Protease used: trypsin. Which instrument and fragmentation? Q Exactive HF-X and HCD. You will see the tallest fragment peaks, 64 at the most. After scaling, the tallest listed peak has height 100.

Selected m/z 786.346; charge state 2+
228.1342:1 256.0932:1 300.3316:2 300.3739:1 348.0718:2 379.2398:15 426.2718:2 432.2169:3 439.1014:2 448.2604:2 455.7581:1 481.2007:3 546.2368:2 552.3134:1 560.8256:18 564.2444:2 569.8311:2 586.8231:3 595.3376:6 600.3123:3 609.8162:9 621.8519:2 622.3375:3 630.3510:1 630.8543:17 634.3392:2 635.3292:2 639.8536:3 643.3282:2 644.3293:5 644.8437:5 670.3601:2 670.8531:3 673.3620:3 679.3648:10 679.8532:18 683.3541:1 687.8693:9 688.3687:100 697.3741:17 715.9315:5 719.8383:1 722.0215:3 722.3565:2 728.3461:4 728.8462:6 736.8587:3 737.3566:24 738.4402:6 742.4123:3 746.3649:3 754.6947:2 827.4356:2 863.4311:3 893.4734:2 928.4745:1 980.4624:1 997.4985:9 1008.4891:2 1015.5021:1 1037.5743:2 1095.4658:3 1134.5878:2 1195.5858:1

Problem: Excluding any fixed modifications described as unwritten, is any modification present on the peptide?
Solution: Yes. Modification list: phosphorylation on S3, a heavy SILAC label on R7, phosphorylation on S9 and a heavy SILAC label on R12.

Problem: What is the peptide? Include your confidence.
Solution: DAS(+79.97)PINR(+6.02)WS(+79.97)PTR(+6.02)
Match confidence: strong, 95%

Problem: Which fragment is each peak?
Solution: y3 at 379.2398, y4 at 546.2368, y7 at 1008.4891, y9++ at 609.8162, y4-H3PO4 at 448.2604, y5-H3PO4 at 634.3392, y7-H3PO4++ at 455.7581, y9-H3PO4++ at 560.8256, y10-H3PO4++ at 644.3293, y11-H3PO4++ at 679.8532, y11-H2O++ at 719.8383, b3-H3PO4 at 256.0932, b8-H3PO4 at 928.4745, b9-H3PO4 at 1095.4658, p-H3PO4++ at 737.3566

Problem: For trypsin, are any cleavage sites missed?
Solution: No missed cleavages.